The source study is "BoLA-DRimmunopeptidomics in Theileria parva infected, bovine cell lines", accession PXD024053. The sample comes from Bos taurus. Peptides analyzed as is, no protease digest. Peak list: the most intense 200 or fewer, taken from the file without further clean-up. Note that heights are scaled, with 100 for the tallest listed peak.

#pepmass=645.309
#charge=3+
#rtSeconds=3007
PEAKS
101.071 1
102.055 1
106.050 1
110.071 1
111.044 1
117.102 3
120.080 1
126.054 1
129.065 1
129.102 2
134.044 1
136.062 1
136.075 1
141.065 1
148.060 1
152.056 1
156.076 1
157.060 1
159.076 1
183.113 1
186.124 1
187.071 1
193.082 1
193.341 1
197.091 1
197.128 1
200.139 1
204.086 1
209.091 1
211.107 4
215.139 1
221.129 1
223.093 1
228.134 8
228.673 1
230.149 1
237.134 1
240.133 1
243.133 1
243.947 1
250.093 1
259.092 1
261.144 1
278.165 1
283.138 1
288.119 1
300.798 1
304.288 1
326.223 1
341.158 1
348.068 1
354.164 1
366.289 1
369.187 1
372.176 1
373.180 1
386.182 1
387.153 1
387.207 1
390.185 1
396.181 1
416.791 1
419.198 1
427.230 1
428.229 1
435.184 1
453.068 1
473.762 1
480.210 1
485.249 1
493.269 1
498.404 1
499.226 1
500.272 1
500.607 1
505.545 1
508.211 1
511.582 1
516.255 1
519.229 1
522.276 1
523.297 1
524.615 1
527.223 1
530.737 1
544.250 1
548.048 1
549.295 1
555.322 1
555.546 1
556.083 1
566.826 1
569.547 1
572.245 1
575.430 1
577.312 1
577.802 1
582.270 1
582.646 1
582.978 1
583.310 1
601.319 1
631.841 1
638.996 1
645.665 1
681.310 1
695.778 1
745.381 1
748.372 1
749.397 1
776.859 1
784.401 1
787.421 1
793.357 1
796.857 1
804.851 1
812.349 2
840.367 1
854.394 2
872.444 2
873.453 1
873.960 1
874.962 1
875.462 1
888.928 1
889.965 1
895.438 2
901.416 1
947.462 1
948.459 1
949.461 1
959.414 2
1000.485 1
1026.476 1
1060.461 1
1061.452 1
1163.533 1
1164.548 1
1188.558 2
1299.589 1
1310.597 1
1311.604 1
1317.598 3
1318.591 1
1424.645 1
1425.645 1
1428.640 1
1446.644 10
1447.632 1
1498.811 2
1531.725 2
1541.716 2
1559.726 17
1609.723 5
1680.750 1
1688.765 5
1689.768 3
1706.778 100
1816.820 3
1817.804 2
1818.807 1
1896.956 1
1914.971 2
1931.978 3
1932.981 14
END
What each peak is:
148.060: y1 +E
261.144: y2 +L
390.185: y3 +E
519.229: y4 +E
748.372: y6 +TK
895.438: y7 +F
1026.476: y8 +M
1163.533: y9 +H
582.270: y9^2
1310.597: y10 +F
1424.645: y11 +N
776.859: y12^2 +Q
1609.723: y13 +G
1706.778: y14 +P
228.134: b2 +VQ
243.133: y2-H2O
372.176: y3-H2O
796.857: y13-NH3^2
1688.765: y14-H2O
1816.820: y15-H2O
211.107: b2-NH3
200.139: a2
230.149: TK internal
259.092: EE internal
283.138: QPG internal
500.272: KEEL internal
544.250: PGQNF internal
681.310: PGQNFH internal
101.071: Q immonium
102.055: E immonium
110.071: H immonium
120.080: F immonium
373.180: y3-H2O isotope
1311.604: y10 isotope
1425.645: y11 isotope
1689.768: y14-H2O isotope
ID: VQPGQNFHMFTKEELE
Match probability: 90%
Modified residues: none
Monoisotopic mass: 1932.9040 Da
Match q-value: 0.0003
Stretches of unproven order: V1-Q2, T11-K12
Apparently also in the isolation window: GETFHVLYLTTDKGTIH, 3+, precursor 644.67. Ions: y1 156.076, b2 187.071, b3 288.119, y4 427.230, b4 435.184, y5 555.322, b5 572.245, b7 784.401, y8 872.444, b8 947.462